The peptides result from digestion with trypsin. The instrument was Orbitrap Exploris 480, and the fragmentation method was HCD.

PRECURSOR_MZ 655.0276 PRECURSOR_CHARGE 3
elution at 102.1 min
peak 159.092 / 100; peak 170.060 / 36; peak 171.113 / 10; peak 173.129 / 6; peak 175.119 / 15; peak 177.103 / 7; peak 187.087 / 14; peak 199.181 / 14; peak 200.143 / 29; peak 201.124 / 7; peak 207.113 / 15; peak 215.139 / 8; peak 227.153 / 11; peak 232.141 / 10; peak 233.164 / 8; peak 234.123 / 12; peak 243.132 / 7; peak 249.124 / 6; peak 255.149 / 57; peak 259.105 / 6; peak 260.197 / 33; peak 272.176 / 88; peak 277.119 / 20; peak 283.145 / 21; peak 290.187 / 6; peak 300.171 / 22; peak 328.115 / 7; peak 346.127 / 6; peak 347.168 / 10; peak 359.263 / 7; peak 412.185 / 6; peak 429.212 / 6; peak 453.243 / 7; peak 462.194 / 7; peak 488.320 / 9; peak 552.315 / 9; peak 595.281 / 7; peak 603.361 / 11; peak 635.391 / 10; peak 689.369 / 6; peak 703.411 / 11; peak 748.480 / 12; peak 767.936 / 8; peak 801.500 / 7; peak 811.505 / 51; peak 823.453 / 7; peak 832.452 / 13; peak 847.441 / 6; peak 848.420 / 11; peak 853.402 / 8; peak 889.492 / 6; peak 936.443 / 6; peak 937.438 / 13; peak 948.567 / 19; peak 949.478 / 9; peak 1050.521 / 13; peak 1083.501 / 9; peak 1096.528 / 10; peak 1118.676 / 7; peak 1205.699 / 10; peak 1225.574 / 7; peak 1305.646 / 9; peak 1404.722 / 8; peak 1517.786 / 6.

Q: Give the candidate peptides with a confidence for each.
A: WLEESLSGLHPNVAAVLK [firm, 99%]

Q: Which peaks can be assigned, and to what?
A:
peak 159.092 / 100 [imm. W]; peak 170.060 / 36 [n/a]; peak 171.113 / 10 [internal GL]; peak 173.129 / 6 [internal SL-CO]; peak 175.119 / 15 [n/a]; peak 177.103 / 7 [n/a]; peak 187.087 / 14 [n/a]; peak 199.181 / 14 [n/a]; peak 200.143 / 29 [n/a]; peak 201.124 / 7 [internal SL]; peak 207.113 / 15 [n/a]; peak 215.139 / 8 [internal LE-CO]; peak 227.153 / 11 [n/a]; peak 232.141 / 10 [n/a]; peak 233.164 / 8 [n/a]; peak 234.123 / 12 [n/a]; peak 243.132 / 7 [internal LE]; peak 249.124 / 6 [n/a]; peak 255.149 / 57 [n/a]; peak 259.105 / 6 [n/a]; peak 260.197 / 33 [y2]; peak 272.176 / 88 [a2]; peak 277.119 / 20 [n/a]; peak 283.145 / 21 [n/a]; peak 290.187 / 6 [n/a]; peak 300.171 / 22 [b2]; peak 328.115 / 7 [internal EES-H2O]; peak 346.127 / 6 [internal EES]; peak 347.168 / 10 [n/a]; peak 359.263 / 7 [y3]; peak 412.185 / 6 [n/a]; peak 429.212 / 6 [b3]; peak 453.243 / 7 [internal PNVAA]; peak 462.194 / 7 [n/a]; peak 488.320 / 9 [n/a]; peak 552.315 / 9 [internal PNVAAV]; peak 595.281 / 7 [n/a]; peak 603.361 / 11 [y12^2+]; peak 635.391 / 10 [n/a]; peak 689.369 / 6 [n/a]; peak 703.411 / 11 [y14^2+]; peak 748.480 / 12 [n/a]; peak 767.936 / 8 [y15^2+]; peak 801.500 / 7 [n/a]; peak 811.505 / 51 [y8]; peak 823.453 / 7 [y16-H2O^2+]; peak 832.452 / 13 [y16^2+]; peak 847.441 / 6 [n/a]; peak 848.420 / 11 [n/a]; peak 853.402 / 8 [n/a]; peak 889.492 / 6 [n/a]; peak 936.443 / 6 [n/a]; peak 937.438 / 13 [n/a]; peak 948.567 / 19 [y9]; peak 949.478 / 9 [n/a]; peak 1050.521 / 13 [n/a]; peak 1083.501 / 9 [n/a]; peak 1096.528 / 10 [n/a]; peak 1118.676 / 7 [y11]; peak 1205.699 / 10 [y12]; peak 1225.574 / 7 [n/a]; peak 1305.646 / 9 [n/a]; peak 1404.722 / 8 [n/a]; peak 1517.786 / 6 [n/a].

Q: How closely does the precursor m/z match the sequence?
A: Computed m/z 655.0264, giving +1.8 ppm error.